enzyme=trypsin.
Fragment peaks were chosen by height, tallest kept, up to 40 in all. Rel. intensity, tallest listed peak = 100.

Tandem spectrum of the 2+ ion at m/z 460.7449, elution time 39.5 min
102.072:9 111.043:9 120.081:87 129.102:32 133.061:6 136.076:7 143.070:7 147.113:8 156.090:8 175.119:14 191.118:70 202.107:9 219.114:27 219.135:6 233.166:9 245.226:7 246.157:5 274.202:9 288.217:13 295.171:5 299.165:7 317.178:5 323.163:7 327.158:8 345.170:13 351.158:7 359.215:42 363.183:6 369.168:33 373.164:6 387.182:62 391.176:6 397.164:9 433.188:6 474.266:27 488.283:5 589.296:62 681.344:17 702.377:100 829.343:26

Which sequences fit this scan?
1. AFLDDLAR, probability 0.98

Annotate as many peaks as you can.
120.08 immonium F
175.12 y1
191.12 a2
219.11 b2
246.16 y2
474.27 y4
589.30 y5
702.38 y6

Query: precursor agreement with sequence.
theoretical_mz=460.7454; error=-1.2 ppm.